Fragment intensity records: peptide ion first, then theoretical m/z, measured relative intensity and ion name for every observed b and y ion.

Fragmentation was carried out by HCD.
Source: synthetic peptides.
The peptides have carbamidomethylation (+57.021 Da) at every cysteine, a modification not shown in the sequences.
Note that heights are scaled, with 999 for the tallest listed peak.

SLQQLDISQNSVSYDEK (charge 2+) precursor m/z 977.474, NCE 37
147.113 180 [y1]
201.123 529 [b2]
276.155 420 [y2]
329.182 430 [b3]
391.182 420 [y3]
457.241 220 [b4]
471.214 50 [y8^2+]
554.246 370 [y4]
570.325 90 [b5]
641.278 999 [y5]
685.352 70 [b6]
740.346 230 [y6]
798.436 30 [b7]
827.378 260 [y7]
941.421 180 [y8]
1069.480 60 [y9]
1156.512 340 [y10]
1269.596 90 [y11]
1384.623 130 [y12]
1497.707 60 [y13]
1625.765 20 [y14]

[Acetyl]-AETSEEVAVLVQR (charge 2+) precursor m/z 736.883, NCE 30
175.119 120 [y1]
243.098 240 [b2]
303.178 300 [y2]
344.145 330 [b3]
402.246 569 [y3]
431.177 110 [b4]
515.330 969 [y4]
560.220 140 [b5]
614.398 529 [y5]
615.838 20 [y11^2+]
685.436 999 [y6]
689.262 470 [b6]
784.504 500 [y7]
788.331 380 [b7]
859.368 320 [b8]
913.547 490 [y8]
958.436 110 [b9]
1042.589 320 [y9]
1071.521 20 [b10]
1129.621 310 [y10]
1230.669 70 [y11]

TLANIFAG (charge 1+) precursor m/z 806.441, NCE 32
147.076 20 [y2]
215.139 599 [b2]
286.176 330 [b3]
294.145 120 [y3]
400.219 999 [b4]
407.229 50 [y4]
513.303 549 [b5]
660.372 100 [b6]
731.409 40 [b7]

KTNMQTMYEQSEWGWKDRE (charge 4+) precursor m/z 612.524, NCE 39
148.060 500 [y1]
230.150 40 [b2]
304.162 440 [y2]
344.193 60 [b3]
352.673 60 [b6^2+]
367.185 60 [y5^2+]
395.696 40 [y6^2+]
419.188 260 [y3]
475.233 160 [b4]
488.735 220 [y7^2+]
547.283 380 [y4]
553.257 40 [y8^2+]
596.773 160 [y9^2+]
603.292 200 [b5]
660.802 80 [y10^2+]
704.340 320 [b6]
725.323 120 [y11^2+]
733.363 260 [y5]
790.384 999 [y6]
806.855 80 [y12^2+]
835.380 120 [b7]
976.464 500 [y7]
1105.506 120 [y8]
1192.538 220 [y9]
1320.597 60 [y10]

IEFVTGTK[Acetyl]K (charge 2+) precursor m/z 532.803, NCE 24
147.113 60 [y1]
243.134 709 [b2]
317.218 20 [y2]
390.202 220 [b3]
411.740 100 [y7^2+]
418.266 30 [y3]
475.287 170 [y4]
476.261 30 [y8^2+]
489.271 50 [b4]
576.335 440 [y5]
590.318 10 [b5]
647.340 10 [b6]
675.404 250 [y6]
822.472 999 [y7]
951.515 190 [y8]

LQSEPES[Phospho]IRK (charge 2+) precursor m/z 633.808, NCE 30
242.150 999 [b2]
303.214 50 [y2]
329.182 160 [b3]
405.199 90 [y6^2+]
416.298 70 [y3]
458.225 180 [b4]
513.237 60 [y8^2+]
555.277 30 [b5]
583.296 80 [y4]
809.392 490 [y6]
938.434 40 [y7]
1025.466 669 [y8]

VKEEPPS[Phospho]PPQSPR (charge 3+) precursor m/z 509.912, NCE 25
175.119 70 [y1]
228.171 200 [b2]
272.172 70 [y2]
292.158 50 [b5^2+]
292.661 40 [y5^2+]
341.188 340 [y6^2+]
357.213 50 [b3]
359.204 140 [y3]
486.256 410 [b4]
487.262 210 [y4]
521.740 470 [y9^2+]
583.309 80 [b5]
584.315 999 [y5]
714.830 60 [y12^2+]

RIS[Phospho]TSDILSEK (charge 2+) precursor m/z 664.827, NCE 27
147.113 809 [y1]
270.192 370 [b2]
276.155 450 [y2]
363.187 999 [y3]
427.194 60 [b7^2+]
437.191 70 [b3]
476.271 380 [y4]
483.736 40 [b8^2+]
538.238 50 [b4]
589.356 889 [y5]
740.297 649 [b6]
791.415 130 [y7]
853.382 599 [b7]
892.462 480 [y8]
966.466 549 [b8]
1053.498 100 [b9]
1059.461 170 [y9]
1182.540 400 [b10]

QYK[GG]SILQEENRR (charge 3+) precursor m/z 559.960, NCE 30
175.119 40 [y1]
223.135 50 [y3^2+]
287.656 30 [y4^2+]
292.129 10 [b2]
352.178 20 [y5^2+]
416.207 50 [y6^2+]
445.263 10 [y3]
472.749 150 [y7^2+]
529.291 190 [y8^2+]
534.267 20 [b3]
572.807 999 [y9^2+]
574.306 30 [y4]
693.876 280 [y10^2+]
703.348 10 [y5]
752.381 30 [b11^2+]
775.408 120 [y11^2+]